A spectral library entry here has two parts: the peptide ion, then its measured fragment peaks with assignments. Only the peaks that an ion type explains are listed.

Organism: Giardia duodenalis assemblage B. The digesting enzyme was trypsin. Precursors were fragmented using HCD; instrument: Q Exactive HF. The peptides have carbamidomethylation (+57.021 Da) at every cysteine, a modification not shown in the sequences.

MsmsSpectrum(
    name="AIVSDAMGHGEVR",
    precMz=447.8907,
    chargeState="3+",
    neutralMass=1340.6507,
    MZ=np.array([104.053, 110.072, 157.134, 159.113, 175.119, 185.129, 185.165, 187.108, 203.067, 213.160, 274.102, 274.188, 284.125, 299.160, 302.135, 327.670, 373.170, 393.190, 428.709, 460.251, 486.226, 529.738, 570.268, 579.274, 597.310, 654.333, 785.381, 856.406, 971.436, 1058.465]),
    int=np.array([10, 8, 100, 7, 15, 36, 27, 8, 8, 6, 16, 20, 7, 11, 10, 7, 6, 9, 12, 18, 14, 32, 5, 14, 12, 46, 15, 12, 9, 7]),
    ion=["imm M", "imm H", "a2", "internal-VS-CO", "y1", "b2", "internal-IV-CO", "internal-VS", "internal-SD", "internal-IV", "internal-SDA", "y2", "internal-VSD-H2O", "y5^2+", "internal-VSD", "y6^2+", "internal-VSDA", "y7^2+", "y8^2+", "y4", "y9^2+", "y10^2+", "y11-H2O^2+", "y11^2+", "y5", "y6", "y7", "y8", "y9", "y10"]
)
Estimated probability: 99%

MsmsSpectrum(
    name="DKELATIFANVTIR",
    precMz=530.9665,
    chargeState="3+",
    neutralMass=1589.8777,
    MZ=np.array([120.081, 157.133, 158.093, 175.120, 185.129, 186.088, 186.124, 187.144, 191.118, 197.129, 201.124, 215.140, 219.112, 226.121, 243.134, 244.132, 271.177, 288.204, 333.154, 372.226, 373.172, 389.251, 486.254, 488.320, 557.292, 585.332, 602.362, 640.329, 656.373, 658.342, 673.399, 753.414, 771.431, 803.444, 820.467]),
    int=np.array([100, 2, 3, 21, 3, 5, 4, 7, 8, 3, 5, 9, 5, 4, 2, 3, 4, 5, 3, 3, 2, 27, 4, 12, 7, 5, 36, 16, 8, 16, 37, 9, 13, 6, 30]),
    ion=["imm F", "internal-LA-CO", "y1-NH3", "y1", "internal-LA", "internal-AN", "y3-H2O^2+", "internal-TI-CO", "internal-FA-CO", "internal-TI-H2O", "internal-VT", "internal-TI", "internal-FA", "b2-H2O", "internal-EL", "b2", "y2-NH3", "y2", "internal-FAN", "y3-NH3", "b3", "y3", "b4", "y4", "b5", "y5-NH3", "y5", "b6-H2O", "y6-NH3", "b6", "y6", "b7-H2O", "b7", "y7-NH3", "y7"]
)
Estimated probability: 98%

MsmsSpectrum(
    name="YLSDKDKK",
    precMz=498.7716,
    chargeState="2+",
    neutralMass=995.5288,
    MZ=np.array([84.081, 86.097, 101.108, 129.102, 130.087, 136.076, 147.113, 249.160, 257.196, 275.208, 277.154, 304.162, 446.188, 518.328, 702.375, 720.389, 722.340, 833.468]),
    int=np.array([38, 16, 4, 100, 12, 57, 24, 50, 4, 15, 9, 3, 7, 4, 4, 29, 8, 5]),
    ion=["imm K-NH3", "imm L/I", "imm K", "y1-H2O", "y1-NH3", "imm Y", "y1", "a2", "y2-H2O", "y2", "b2", "b5^2+", "internal-SDKD", "y4", "y6-H2O", "y6", "b6", "y7"]
)
Estimated probability: 99%

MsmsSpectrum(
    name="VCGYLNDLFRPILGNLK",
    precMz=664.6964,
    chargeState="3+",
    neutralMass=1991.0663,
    MZ=np.array([147.113, 190.065, 193.097, 218.059, 221.091, 228.134, 232.111, 260.106, 260.196, 285.155, 317.128, 334.176, 343.160, 374.240, 381.122, 431.260, 529.335, 544.348, 585.874, 631.671, 643.386, 700.406, 748.427, 754.482, 756.946, 838.478, 858.480, 866.990, 893.555, 910.574, 938.489, 947.008, 1040.618, 1057.647, 1170.732, 1285.749, 1399.811, 1512.885]),
    int=np.array([23, 3, 9, 16, 10, 4, 18, 35, 11, 3, 11, 5, 8, 4, 24, 12, 3, 9, 11, 5, 9, 32, 4, 15, 42, 19, 9, 100, 3, 6, 8, 31, 4, 9, 6, 5, 10, 4]),
    ion=["y1", "internal-CG-CO", "internal-GY-CO", "internal-CG", "internal-GY", "internal-LN", "a2", "b2", "y2", "internal-LGN", "b3", "internal-GYL", "internal-LND", "y3", "internal-CGY", "y4", "y9^2+", "y5", "y10^2+", "y16^3+", "y11^2+", "y12^2+", "y13-NH3^2+", "y7", "y13^2+", "y14^2+", "y15-NH3^2+", "y15^2+", "y8-NH3", "y8", "y16-NH3^2+", "y16^2+", "y9-NH3", "y9", "y10", "y11", "y12", "y13"]
)
Estimated probability: 99%

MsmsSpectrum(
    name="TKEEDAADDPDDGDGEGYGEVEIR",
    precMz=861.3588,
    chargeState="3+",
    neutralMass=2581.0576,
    MZ=np.array([244.094, 288.205, 328.116, 417.247, 500.165, 516.314, 603.266, 645.358, 674.296, 702.376, 745.336, 804.342, 865.442, 922.464, 975.382, 1051.506, 1090.501, 1108.536, 1280.571, 1395.594]),
    int=np.array([22, 27, 23, 18, 19, 32, 10, 16, 13, 96, 14, 12, 36, 100, 39, 14, 11, 22, 11, 13]),
    ion=["internal-GEG", "y2", "internal-DDP", "y3", "internal-PDDGD", "y4", "b5", "y5", "b6", "y6", "b7", "y15^2+", "y7", "y8", "b9", "y9", "y10-H2O", "y10", "y12", "y13"]
)
Estimated probability: 99%